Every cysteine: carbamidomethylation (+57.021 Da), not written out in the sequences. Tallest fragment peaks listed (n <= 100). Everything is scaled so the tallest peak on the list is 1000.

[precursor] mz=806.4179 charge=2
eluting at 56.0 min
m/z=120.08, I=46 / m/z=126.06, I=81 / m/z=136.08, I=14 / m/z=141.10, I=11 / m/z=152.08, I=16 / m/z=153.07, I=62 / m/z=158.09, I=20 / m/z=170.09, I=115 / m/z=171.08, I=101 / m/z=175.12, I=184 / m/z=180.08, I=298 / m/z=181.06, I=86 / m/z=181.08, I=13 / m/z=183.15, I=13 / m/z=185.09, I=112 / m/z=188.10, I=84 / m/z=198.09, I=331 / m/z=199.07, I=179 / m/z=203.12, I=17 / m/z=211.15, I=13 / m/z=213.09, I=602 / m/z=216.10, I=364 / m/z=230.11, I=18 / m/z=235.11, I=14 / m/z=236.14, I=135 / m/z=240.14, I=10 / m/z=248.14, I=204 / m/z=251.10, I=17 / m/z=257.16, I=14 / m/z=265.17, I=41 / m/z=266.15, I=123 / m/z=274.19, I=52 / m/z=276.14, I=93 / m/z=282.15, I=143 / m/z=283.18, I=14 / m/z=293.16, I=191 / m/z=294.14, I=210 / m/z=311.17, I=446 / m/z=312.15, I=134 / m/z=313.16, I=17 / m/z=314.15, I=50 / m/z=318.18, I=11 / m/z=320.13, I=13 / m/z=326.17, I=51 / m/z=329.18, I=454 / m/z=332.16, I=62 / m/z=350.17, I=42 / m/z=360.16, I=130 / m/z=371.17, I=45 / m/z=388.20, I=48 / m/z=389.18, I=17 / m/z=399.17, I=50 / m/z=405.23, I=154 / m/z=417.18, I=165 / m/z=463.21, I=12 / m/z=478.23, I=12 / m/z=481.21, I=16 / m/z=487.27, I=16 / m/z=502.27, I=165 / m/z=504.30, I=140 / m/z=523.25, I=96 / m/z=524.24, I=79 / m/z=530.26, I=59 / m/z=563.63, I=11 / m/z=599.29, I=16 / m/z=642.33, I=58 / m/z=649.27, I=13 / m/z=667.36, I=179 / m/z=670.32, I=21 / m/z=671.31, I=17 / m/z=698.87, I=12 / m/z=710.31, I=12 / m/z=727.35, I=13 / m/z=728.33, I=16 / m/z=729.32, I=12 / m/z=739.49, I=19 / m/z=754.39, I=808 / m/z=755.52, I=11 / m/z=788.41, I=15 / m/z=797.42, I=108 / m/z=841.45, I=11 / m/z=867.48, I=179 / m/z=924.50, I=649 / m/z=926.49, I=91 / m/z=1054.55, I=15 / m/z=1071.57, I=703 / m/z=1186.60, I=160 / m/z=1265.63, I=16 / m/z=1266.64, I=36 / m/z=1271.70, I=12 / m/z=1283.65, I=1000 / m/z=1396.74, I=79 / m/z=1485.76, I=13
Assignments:
1283.65 → y_11
754.39 → y_6
1071.57 → y_9
924.50 → y_8
213.09 → int PD
329.18 → b_3
311.17 → b_3-H2O
216.10 → b_2
198.09 → b_2-H2O
175.12 → y_1
667.36 → y_5
199.07 → b_2-NH3
867.48 → y_7
417.18 → int PDFG
1186.60 → y_10
405.23 → y_3
504.30 → y_4
360.16 → int PDF
185.09 → int PD-CO
797.42 → parent-H2O²⁺
523.25 → b_5-H2O
188.10 → a_2
524.24 → b_5-NH3
1396.74 → y_12
332.16 → int SYV-H2O
530.26 → int PDFGI
642.33 → y_11²⁺
274.19 → y_2
326.17 → int LPD
388.20 → y_3-NH3
120.08 → F immonium
350.17 → int SYV
670.32 → b_6-H2O
158.09 → y_1-NH3
251.10 → int SY
671.31 → b_6-NH3
487.27 → y_4-NH3
1265.63 → y_11-H2O
481.21 → int SYVM
728.33 → b_7-NH3
1054.55 → y_9-NH3
136.08 → Y immonium
257.16 → y_2-NH3
727.35 → b_7-H2O
320.13 → int DFG
183.15 → int LP-CO
211.15 → int LP
698.87 → y_12²⁺
318.18 → int FGI
Possible sequences: {"QSLPDFGISYVMVR": "very high"}
Elemental formula: C73H114N18O21S; Monoisotopic mass: 1610.8127 Da; Explained intensity: 74%; Backbone bonds with an ion: 12 of 13; Protein match: Fermitin family homolog 3 (FERMT3, Q86UX7); Location: 548-561; Neutral mass: 1610.821 Da; Residues whose order the peaks leave open: Q1-S2

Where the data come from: Sample: Homo sapiens. Peptides were fragmented with HCD.